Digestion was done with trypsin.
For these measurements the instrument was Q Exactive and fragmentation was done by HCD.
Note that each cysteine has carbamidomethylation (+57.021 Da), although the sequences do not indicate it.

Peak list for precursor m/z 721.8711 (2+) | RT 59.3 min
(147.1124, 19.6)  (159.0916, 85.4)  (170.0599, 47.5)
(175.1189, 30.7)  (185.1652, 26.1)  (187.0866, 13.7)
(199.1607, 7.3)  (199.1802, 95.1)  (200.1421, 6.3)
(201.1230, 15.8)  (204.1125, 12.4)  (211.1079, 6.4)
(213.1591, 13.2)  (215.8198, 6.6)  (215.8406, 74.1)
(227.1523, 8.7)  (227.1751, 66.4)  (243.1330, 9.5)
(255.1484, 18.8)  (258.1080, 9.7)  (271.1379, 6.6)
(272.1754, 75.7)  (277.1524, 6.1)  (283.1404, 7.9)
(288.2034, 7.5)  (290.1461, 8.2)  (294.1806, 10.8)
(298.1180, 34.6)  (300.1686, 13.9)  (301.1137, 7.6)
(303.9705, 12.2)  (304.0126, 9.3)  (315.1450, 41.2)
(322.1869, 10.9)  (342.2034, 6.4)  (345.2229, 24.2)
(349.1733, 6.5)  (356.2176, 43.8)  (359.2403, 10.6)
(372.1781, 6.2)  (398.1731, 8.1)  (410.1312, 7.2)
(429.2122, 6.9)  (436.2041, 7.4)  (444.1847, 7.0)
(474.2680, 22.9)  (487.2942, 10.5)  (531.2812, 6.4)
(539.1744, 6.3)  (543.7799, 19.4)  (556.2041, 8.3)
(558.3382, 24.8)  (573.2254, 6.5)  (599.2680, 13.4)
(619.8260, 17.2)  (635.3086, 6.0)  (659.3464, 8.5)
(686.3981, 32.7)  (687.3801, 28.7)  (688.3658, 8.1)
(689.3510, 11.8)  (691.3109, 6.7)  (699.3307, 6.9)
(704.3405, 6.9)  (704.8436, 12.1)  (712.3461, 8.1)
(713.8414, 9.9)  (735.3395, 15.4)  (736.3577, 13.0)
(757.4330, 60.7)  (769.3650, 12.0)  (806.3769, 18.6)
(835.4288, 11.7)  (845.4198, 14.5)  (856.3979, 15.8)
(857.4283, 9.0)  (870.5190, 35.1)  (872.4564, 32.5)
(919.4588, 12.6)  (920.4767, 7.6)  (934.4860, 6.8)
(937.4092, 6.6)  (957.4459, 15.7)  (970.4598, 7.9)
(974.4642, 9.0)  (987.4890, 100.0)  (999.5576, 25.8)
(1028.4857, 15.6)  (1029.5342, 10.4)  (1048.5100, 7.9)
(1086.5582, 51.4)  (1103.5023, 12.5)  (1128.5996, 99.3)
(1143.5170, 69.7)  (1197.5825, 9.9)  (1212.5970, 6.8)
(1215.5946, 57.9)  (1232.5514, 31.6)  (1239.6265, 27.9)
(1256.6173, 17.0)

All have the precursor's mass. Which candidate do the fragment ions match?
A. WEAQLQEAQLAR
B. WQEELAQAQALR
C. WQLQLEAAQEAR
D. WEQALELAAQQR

Candidate B.

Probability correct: 0.99
What each peak is: y10+ at 1128.5996, immonium W at 159.0916, y7+ at 757.4330, b2+ at 315.1450, y8+ at 870.5190, b2-NH3+ at 298.1180, y6+ at 686.3981, y1+ at 175.1189, y11-NH3+ at 1239.6265, y9+ at 999.5576, y5+ at 558.3382, y11-H2O++ at 619.8260, y3+ at 359.2403, y4+ at 487.2942, b4-NH3+ at 556.2041, y2+ at 288.2034, b3+ at 444.1847, internal-AQA at 271.1379, b4+ at 573.2254, internal-EEL at 372.1781
Further peaks fit a co-eluting peptide: WIDATSGIYSSDK/2 at m/z 721.84, with y1+ at 147.1124, b2+ at 300.1686, y3+ at 349.1733, y4+ at 436.2041, y5+ at 599.2680, y6+ at 712.3461, y9+ at 957.4459, y10+ at 1028.4857, y11+ at 1143.5170